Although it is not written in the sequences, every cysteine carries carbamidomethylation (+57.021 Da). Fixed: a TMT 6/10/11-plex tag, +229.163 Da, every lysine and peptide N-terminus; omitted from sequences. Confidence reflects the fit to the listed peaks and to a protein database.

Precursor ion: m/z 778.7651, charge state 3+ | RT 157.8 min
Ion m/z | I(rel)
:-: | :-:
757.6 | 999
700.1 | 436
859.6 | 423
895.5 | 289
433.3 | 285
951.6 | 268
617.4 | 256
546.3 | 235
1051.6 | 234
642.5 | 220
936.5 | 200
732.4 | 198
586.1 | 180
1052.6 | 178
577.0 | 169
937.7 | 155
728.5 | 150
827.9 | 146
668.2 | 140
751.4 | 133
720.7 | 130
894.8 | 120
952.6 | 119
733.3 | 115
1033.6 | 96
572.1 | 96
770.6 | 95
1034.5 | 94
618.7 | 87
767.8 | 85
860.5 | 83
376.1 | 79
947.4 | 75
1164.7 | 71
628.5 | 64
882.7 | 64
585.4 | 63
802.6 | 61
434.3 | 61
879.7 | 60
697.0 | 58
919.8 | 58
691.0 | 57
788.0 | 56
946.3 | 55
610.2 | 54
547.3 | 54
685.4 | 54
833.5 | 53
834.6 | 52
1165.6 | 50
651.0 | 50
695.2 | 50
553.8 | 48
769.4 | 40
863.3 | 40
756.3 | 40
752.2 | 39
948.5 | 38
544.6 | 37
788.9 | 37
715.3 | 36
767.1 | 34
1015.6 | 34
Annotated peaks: y2 433.3, y3 546.3, y4 617.4, y5 732.4, y7 936.5, y8 1051.6, y9 1164.7, y12(2+) 751.4, b5 833.5, b7 1033.6, b8(2+) 586.1, b10(2+) 700.1, b11(2+) 728.5, b13(2+) 859.6, b15(2+) 951.6, b7-18 1015.6, b8-18(2+) 577.0, b9(2+) or y10-18(2+) 642.5, y2 iso1 434.3, y3 iso1 547.3, y5 iso1 733.3, y8 iso1 1052.6, y9 iso1 1165.6
Ranking: {"TLM[Oxidation]ELLSHLDGFDALGK": 0.99}
Mods: oxidation on M3 | Formula: C99[13C]8H174N22[15N]2O31S | Error: +1.2 ppm | Matched intensity: 50% | Source protein: 26S proteasome regulatory subunit S10B B (PAPYR_4116, A0ABQ8UMN2) | Location: 256-272 | Order not fixed by the main ion series: T1-L5, L6-S7, G16-K17

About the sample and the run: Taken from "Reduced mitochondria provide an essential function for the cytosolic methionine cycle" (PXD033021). Sampled organism(s): Paratrimastix pyriformis. The sample: material: cells; tmt channels: differential centrifugation subcellular fractions (LOPIT). The proteins underwent trypsin digestion. The fragmentation method was CID, and the measurements were made on Orbitrap Fusion. Fragment tolerance: 0.5 m/z.